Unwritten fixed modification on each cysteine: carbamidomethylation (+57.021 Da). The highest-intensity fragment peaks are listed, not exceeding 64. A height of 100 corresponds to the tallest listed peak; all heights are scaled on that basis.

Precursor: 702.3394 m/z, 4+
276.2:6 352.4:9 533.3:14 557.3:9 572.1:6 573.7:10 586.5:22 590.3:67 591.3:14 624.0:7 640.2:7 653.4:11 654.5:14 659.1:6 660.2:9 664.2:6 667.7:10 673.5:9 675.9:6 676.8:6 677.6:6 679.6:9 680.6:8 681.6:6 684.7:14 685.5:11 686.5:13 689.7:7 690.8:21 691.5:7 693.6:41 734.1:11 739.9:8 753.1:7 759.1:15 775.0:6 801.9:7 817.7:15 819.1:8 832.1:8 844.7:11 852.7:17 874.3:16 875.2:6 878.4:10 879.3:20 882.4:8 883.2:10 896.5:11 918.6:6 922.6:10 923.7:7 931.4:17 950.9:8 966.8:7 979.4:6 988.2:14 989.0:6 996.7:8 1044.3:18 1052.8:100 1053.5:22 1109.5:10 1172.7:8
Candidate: GLEYEEKRQEEELLNGGEIGQETR, fairly high
Modified residues: none | Molecular formula: C117H188N34O46 | Monoisotopic mass: 2805.3417 Da | Precursor mass error: -4.7 ppm | Bond coverage: 9 of 23 | From protein: Aspartyl/glutamyl-tRNA(Asn/Gln) amidotransferase subunit B (gatB, A6QIC7) | Position in protein: 223-246 | Species: Staphylococcus aureus | Precursor neutral mass: 2805.328 Da | Order not fixed by the main ion series: G1-Y4, E5-L13, Q21-E22, T23-R24
Annotated peaks: {"276.2": "y2", "352.4": "y6^2", "533.3": "y4", "590.3": "y5", "591.3": "y5 13C", "739.9": "b19^3", "817.7": "b13^2", "844.7": "b22^3", "874.3": "b14^2", "931.4": "b15^2", "988.2": "b17^2", "1052.8": "b18^2", "1109.5": "b19^2", "1172.7": "y20^2"}

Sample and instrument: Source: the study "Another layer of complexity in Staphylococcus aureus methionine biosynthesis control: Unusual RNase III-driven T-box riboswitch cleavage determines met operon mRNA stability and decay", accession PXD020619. Taxonomy: Staphylococcus aureus subsp. aureus str. Newman. Conditions of this sample: strain: Newman; material: cells; medium: chemically defined medium without methionine; treatment: methionine addition after methionine deprivation; dose: 10 mM methionine; time: 60 min after methionine addition; method: Orbitrap Elite, label-free. Enzyme: trypsin. Fragment ions were generated by CID. Fragment tolerance: 0.5 m/z.